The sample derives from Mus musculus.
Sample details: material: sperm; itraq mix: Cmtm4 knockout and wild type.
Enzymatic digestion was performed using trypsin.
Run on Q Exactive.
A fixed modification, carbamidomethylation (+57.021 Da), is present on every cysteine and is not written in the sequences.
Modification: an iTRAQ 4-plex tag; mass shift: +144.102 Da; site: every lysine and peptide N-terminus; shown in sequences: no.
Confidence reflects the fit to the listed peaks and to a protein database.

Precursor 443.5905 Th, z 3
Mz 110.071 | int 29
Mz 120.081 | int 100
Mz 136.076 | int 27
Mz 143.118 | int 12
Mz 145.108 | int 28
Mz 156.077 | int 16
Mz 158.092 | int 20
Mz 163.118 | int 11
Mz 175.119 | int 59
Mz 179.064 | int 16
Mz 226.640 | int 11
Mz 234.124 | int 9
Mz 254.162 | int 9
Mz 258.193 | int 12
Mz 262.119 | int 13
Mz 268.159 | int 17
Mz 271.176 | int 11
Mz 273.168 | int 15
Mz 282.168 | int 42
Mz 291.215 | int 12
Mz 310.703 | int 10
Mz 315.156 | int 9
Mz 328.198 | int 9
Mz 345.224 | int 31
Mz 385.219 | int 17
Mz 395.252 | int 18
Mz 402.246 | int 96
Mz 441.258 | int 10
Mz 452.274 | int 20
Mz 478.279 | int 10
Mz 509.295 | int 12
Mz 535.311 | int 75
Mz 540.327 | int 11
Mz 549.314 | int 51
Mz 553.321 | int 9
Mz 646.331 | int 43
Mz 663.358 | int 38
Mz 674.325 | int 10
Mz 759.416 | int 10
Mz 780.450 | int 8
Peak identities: y(1) (175.119) | y(3) (345.224) | y(4) (402.246) | y(5) (549.314) | y(6) (663.358) | b(1) (282.168) | b(2) (395.252) | b(3) (452.274) | b(3)++ (226.640) | b(4) (553.321) | b(6) (780.450) | y(1)-NH3 (158.092) | y(2)-NH3 (271.176) | y(3)-NH3 (328.198) | y(4)-NH3 (385.219) | y(6)-NH3 (646.331) | y(7)-NH3 (759.416) | b(4)-H2O (535.311) | b(4)-H2O++ (268.159) | internal NF-CO (234.124) | internal NF (262.119) | Imm-H (110.071) | Imm-F (120.081) | tag ion (145.108)
Assignment: HLGTLNFGGIR
Probability correct: 99%
Modifications: only the fixed ones
Molecular formula: C57[13C]3H97N18[15N]O15
Precursor error: +1.1 ppm
Bonds covered: 9 of 10
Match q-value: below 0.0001
Taxon: Mus musculus
Order taken from the database: G9-I10